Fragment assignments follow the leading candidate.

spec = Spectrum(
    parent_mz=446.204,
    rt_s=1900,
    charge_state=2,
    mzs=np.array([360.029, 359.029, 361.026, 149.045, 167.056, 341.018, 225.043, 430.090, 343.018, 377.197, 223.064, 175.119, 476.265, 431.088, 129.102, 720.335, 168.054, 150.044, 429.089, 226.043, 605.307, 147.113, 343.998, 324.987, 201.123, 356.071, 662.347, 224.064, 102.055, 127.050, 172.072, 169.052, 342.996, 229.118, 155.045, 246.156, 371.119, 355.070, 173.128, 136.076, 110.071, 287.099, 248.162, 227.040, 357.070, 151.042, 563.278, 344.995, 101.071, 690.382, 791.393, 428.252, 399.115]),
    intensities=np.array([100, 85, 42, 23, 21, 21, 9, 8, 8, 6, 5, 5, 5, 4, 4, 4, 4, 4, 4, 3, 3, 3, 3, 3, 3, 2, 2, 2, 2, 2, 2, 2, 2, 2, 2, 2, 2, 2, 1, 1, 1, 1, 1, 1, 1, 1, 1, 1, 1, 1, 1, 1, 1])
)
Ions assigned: y1 at 175.12 | y2 at 246.16 | y3 at 377.20 | y4 at 476.27 | y5 at 605.31 | y6 at 720.34 | b2 at 172.07 | b3 at 287.10 | b2-NH3 at 155.05 | b4-NH3 at 399.12 | E immonium at 102.06
Putative IDs:
#1 GNDEVMAR [90%]
PTMs: none
Calculated monoisotopic mass: 890.3916 Da
Matched intensity: 8%
Bonds covered: 6 of 7
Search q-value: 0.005
Stretches of unproven order: G1-N2

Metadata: Phenol protein extraction with phosphatase inhibitors, SP3 trypsin digestion, TiO2 phosphopeptide enrichment; nanoLC (PepMap Neo C18, 120 min gradient) on Orbitrap Exploris 240, data-dependent HCD, label-free. Conditions of this sample: organism: Phelipanche ramosa; material: seeds. Protease used: trypsin. Acquisition: HCD on Orbitrap Exploris 240.